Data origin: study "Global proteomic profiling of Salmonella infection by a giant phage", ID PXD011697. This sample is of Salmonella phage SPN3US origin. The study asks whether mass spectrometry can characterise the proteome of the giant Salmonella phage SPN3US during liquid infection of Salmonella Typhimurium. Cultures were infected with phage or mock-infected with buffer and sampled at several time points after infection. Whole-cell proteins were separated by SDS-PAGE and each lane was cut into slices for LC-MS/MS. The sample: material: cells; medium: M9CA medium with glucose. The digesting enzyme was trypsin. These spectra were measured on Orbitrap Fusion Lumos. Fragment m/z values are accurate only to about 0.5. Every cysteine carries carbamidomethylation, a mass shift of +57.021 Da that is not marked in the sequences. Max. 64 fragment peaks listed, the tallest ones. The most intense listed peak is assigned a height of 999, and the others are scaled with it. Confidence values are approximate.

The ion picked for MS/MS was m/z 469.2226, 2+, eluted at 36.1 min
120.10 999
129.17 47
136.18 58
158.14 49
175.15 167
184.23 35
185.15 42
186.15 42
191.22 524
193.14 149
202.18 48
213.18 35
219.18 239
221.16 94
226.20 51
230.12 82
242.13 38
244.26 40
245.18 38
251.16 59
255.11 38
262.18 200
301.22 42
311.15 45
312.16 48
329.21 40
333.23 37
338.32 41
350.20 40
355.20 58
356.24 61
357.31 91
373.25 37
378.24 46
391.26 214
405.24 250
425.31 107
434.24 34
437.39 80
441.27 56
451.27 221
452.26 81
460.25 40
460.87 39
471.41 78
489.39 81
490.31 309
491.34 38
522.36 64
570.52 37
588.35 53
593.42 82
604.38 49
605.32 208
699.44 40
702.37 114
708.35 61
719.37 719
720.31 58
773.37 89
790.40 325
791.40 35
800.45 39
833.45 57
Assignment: FANDVESR
ID confidence: 99%
Modifications: none; Theoretical neutral mass: 936.4301 Da; Bond coverage: 7 of 7; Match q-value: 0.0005; Order taken from the database: none
What each peak is:
158.14,y1-NH3+
175.15,y1+
191.22,a2+
219.18,b2+
244.26,y2-H2O+
262.18,y2+
333.23,b3+
373.25,y3-H2O+
391.26,y3+
460.25,precursor-H2O++
490.31,y4+
491.34,y4+ M+1
588.35,y5-NH3+
605.32,y5+
702.37,y6-NH3+
719.37,y6+
720.31,y6+ M+1
773.37,y7-NH3+
790.40,y7+
791.40,y7+ M+1